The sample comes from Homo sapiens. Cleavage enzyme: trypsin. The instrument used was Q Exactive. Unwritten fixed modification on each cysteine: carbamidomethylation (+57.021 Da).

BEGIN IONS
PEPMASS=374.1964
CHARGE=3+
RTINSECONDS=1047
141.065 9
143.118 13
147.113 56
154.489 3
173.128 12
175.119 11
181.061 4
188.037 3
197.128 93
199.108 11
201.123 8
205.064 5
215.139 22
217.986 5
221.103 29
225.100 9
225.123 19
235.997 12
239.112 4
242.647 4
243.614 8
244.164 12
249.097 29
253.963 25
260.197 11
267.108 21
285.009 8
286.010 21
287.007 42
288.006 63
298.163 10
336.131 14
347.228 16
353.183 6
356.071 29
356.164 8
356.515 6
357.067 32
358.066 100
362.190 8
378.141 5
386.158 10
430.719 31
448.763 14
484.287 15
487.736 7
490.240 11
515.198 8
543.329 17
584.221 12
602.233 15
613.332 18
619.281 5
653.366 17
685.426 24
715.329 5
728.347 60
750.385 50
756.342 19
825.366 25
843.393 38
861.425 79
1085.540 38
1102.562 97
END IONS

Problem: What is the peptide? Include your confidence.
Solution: ELQHEHSLK
How sure: confident, 99%

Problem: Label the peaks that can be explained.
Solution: y(1) at 147.113 | a(2) at 215.139 | b(2)-H2O at 225.123 | y(4)++ at 242.647 | y(2) at 260.197 | y(5)-H2O++ at 298.163 | y(3) at 347.228 | b(3)-H2O at 353.183 | y(7)-H2O++ at 430.719 | y(4) at 484.287 | b(8)++ at 487.736 | b(4)-H2O at 490.240 | y(5) at 613.332 | b(5)-H2O at 619.281 | y(6) at 750.385 | b(6)-H2O at 756.342 | y(7)-NH3 at 861.425

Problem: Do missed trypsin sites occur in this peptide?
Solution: It has none.